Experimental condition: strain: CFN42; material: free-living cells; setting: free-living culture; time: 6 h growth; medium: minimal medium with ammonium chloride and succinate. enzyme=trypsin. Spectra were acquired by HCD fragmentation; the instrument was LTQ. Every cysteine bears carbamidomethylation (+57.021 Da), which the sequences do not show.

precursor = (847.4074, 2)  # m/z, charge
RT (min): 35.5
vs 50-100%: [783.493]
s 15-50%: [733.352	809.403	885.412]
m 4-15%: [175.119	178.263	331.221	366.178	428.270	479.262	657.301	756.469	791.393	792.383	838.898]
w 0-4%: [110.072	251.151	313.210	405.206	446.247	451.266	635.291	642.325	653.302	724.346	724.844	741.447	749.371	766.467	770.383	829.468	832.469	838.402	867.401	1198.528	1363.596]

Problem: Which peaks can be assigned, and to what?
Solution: 110.07: imm. H; 175.12: y1; 251.15: int(HL); 313.21: y2-H2O; 331.22: y2; 366.18: b3; 405.21: y6++; 446.25: y3; 451.27: a4; 479.26: b4; 635.29: int(PHEDR); 642.33: b5; 724.35: y11-H2O++; 724.84: y11-NH3++; 733.35: y11++; 770.38: b6; 791.39: y6-H2O; 792.38: y6-NH3; 809.40: y6; 838.40: prec-H2O++; 838.90: prec-NH3++; 867.40: b7-H2O; 885.41: b7; 1198.53: y9-NH3; 1363.60: b11

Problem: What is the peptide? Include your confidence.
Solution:
1) IDHLYQDPHEDRR (0.99)

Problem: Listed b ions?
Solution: b3, b4, b5, b6, b7 and b11.

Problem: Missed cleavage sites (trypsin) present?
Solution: 1: after R12.